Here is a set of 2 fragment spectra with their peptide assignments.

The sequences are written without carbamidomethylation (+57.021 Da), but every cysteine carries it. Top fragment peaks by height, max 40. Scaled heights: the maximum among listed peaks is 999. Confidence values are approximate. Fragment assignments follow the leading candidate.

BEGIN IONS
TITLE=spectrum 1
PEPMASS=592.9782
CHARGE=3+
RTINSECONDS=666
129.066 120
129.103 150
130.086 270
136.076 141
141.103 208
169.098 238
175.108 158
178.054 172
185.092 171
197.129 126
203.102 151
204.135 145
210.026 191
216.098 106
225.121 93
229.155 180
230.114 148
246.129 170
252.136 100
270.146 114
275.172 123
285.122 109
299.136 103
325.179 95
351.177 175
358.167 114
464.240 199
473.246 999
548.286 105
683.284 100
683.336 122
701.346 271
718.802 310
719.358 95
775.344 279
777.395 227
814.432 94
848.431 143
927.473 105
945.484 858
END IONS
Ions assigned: 204.135 [y2 +GK] | 275.172 [y3 +A] | 548.286 [y5 +CL] | 777.395 [y7 +TQ] | 848.431 [y8 +A] | 945.484 [y9 +P] | 473.246 [y9++] | 203.102 [b2 +TT] | 719.358 [b7] | 129.103 [y1-H2O] | 130.086 [y1-NH3] | 927.473 [y9-H2O] | 464.240 [y9-H2O++] | 185.092 [b2-H2O] | 701.346 [b7-H2O] | 814.432 [b8-H2O] | 175.108 [a2] | 129.066 [internal AG] | 141.103 [internal PA-CO] | 169.098 [internal PA] | 216.098 [internal SQ] | 230.114 [internal TQ] | 252.136 [internal PAT-H2O] | 270.146 [internal PAT]
Assignment: TTSSQLTLPATQCLAGK
ID confidence: very strong, 99%
Mods: only the fixed ones
Calculated mass: 1775.9087 Da
Share of listed intensity explained: 68%

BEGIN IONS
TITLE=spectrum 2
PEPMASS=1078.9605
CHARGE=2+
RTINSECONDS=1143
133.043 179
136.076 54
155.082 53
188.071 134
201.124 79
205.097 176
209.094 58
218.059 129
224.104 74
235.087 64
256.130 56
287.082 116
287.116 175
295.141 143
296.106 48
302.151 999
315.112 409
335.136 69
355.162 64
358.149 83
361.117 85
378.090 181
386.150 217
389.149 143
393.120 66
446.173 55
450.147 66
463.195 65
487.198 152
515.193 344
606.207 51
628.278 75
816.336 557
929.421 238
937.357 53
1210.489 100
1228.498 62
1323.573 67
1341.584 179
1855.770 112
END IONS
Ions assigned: 205.097 [y1 +W] | 302.151 [y2 +P] | 816.336 [y7] | 929.421 [y8 +L] | 389.149 [b3 +DLC] | 446.173 [b4 +G] | 606.207 [b5 +C] | 1228.498 [b11] | 1341.584 [b12 +L] | 1855.770 [b17] | 937.357 [b8-H2O] | 1210.489 [b11-H2O] | 1323.573 [b12-H2O] | 201.124 [a2] | 155.082 [internal PG] | 218.059 [internal CG] | 315.112 [internal PGC] | 361.117 [internal CAE] | 378.090 [internal CGC] | 386.150 [internal PGCA] | 515.193 [internal PGCAE] | 133.043 [imm(C(cam))] | 136.076 [imm(Y)]
Assignment: DLCGCYSVSSVLPGCAEPW
ID confidence: strong, 90%
Mods: only the fixed ones
Calculated mass: 2155.9013 Da
Share of listed intensity explained: 75%

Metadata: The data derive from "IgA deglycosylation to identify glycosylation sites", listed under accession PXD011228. Derived from Homo sapiens. Sample details: material: plasma-derived IgA standard; clinical group: healthy; treatment: N-glycosidase F deglycosylation; extract: IgA tryptic digest. The digesting enzyme was trypsin. The instrument in this experiment was maXis.